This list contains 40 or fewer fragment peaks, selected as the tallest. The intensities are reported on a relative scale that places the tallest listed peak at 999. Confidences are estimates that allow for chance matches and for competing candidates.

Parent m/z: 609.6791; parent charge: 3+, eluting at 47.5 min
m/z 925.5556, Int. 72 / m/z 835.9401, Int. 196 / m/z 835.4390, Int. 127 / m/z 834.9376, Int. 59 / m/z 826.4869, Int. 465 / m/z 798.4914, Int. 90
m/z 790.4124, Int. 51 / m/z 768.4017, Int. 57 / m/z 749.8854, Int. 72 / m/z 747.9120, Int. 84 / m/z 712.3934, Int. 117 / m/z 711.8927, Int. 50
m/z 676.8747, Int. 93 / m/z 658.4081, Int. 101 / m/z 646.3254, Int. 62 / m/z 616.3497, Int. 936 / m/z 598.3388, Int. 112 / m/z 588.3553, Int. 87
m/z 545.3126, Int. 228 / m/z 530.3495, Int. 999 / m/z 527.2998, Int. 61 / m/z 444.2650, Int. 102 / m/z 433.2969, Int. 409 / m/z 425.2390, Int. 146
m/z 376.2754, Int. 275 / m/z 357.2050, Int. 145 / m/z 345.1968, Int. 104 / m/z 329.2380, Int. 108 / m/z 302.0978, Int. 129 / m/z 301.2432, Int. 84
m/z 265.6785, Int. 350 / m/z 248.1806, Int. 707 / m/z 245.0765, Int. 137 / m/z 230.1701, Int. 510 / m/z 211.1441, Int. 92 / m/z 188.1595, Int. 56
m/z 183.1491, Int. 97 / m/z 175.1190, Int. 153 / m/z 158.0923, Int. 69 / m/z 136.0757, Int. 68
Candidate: [+229.1629]-DVTAPLVDEGAPGK[+229.1629]
Estimated probability: 99%
Mods: a TMT 6/10/11-plex tag on the N-terminus and a TMT 6/10/11-plex tag on K14; Molecular formula: C75[13C]8H137N17[15N]2O26; Explained intensity: 70%; Bonds covered: 10 of 13; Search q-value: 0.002; Observed mass: 1826.015 Da
Fragment assignments:
530.3495	y3
616.3497	b4
230.1701	cleaved tag
826.4869	b6
433.2969	y2
265.6785	y3^2
376.2754	y1
545.3126	b3
425.2390	int PLVD
245.0765	int DE
302.0978	int DEG
598.3388	b4-H2O
345.1968	b1
444.2650	b2
658.4081	y5
183.1491	int PL-CO
211.1441	int PL
798.4914	a6
588.3553	a4
925.5556	b7
527.2998	b3-H2O

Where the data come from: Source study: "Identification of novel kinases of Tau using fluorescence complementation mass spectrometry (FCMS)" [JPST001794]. In terms of species, the sample is from Homo sapiens. Sample details: treatment: in vitro phosphorylation by ZAP70. Protease used: trypsin.